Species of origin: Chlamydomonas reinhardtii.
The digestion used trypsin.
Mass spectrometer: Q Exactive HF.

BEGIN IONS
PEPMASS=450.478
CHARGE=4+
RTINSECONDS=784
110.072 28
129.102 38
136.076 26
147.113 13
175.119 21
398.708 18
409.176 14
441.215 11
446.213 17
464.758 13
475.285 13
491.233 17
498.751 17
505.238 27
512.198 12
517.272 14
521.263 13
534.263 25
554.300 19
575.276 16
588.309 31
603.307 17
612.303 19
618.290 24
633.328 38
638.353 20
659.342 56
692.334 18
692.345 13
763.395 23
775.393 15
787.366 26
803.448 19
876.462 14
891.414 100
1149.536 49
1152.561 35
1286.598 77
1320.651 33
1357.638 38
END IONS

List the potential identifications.
ILTNAHC[+57.0215]VDHYTQVK - near certain

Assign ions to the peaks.
m/z 147.11: y1
m/z 475.29: y4
m/z 638.35: y5
m/z 1149.54: y9
m/z 575.28: y9^2
m/z 1286.60: y10
m/z 1357.64: y11
m/z 491.23: y12^3
m/z 129.10: y1-18
m/z 633.33: b6-17
m/z 446.21: prec-17^4
m/z 110.07: imm. H
m/z 136.08: imm. Y

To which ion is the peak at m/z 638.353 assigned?
Assignment for m/z 638.353: y5, i.e. the last 5 residues (YTQVK), charge 1+.

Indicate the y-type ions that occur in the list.
y1, y4, y5, y9, y10, y11 and y12.

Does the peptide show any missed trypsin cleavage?
None.

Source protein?
Protease Do-like PDZ domain-containing protein (CHLRE_13g579901v5, A0A2K3D0A8), residues 185 to 199.